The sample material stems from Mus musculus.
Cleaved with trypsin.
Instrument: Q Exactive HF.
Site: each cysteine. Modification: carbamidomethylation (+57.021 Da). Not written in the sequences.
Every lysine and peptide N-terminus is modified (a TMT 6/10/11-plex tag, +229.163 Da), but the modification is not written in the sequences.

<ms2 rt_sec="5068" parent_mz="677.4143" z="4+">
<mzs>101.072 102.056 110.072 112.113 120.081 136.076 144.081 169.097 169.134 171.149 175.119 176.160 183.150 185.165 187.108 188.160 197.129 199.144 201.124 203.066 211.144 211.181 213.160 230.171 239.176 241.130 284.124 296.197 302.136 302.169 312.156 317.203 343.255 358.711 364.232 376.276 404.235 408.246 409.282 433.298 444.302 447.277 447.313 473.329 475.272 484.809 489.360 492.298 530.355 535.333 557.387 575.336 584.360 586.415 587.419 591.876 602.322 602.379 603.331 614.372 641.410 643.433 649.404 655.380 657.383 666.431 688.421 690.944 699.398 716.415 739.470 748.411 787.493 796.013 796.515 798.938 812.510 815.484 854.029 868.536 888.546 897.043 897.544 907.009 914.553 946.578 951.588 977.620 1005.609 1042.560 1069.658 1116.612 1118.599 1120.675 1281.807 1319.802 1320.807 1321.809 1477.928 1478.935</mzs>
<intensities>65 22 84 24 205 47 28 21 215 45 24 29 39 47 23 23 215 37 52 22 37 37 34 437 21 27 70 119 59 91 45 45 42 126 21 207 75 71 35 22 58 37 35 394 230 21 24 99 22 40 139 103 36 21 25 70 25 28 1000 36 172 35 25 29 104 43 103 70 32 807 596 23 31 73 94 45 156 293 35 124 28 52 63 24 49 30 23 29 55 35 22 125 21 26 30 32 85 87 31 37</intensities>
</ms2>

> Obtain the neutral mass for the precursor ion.
In daltons, 2705.628, from (m/z − 1.00728) × 4.

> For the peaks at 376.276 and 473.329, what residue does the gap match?
Here the gap is 97.053, a match for proline (P) with its residue mass of 97.053.

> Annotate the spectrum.
376.28 is y1, 473.33 is y2, 812.51 is y5, 484.81 is y6 2+, 1069.66 is y7, 535.33 is y7 2+, 591.88 is y8 2+, 1281.81 is y9, 641.41 is y9 2+, 690.94 is y10 2+, 1477.93 is y11, 739.47 is y11 2+, 796.01 is y12 2+, 897.04 is y14 2+, 946.58 is y15 2+, 317.20 is b1, 404.24 is b2, 475.27 is b3, 603.33 is b4, 716.42 is b5, 815.48 is b6, 914.55 is b7, 1116.61 is b9, 584.36 is y3-H2O, 951.59 is y6-NH3, 787.49 is y12-NH3 2+, 447.28 is a3, 575.34 is a4, 688.42 is a5, 169.10 is VS-H2O internal, 169.13 is PV-CO internal, 171.15 is VV-CO internal, 183.15 is IP-CO internal, 185.17 is LV-CO internal, 187.11 is VS internal, 197.13 is PV internal, 199.14 is VV internal, 203.07 is SD internal, 211.14 is IP internal, 213.16 is LV internal, 284.12 is VSD-H2O internal, 296.20 is PVV internal, 302.14 is VSD internal, 409.28 is IPVV internal, 666.43 is PVVLTR internal, 101.07 is imm. Q, 102.06 is imm. E, 230.17 is intact tag, 796.52 is y12 2+ isotope, 897.54 is y14 2+ isotope, 1478.94 is y11 isotope

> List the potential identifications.
SSAQLVVSDIPVVLTRPLEPK [99%]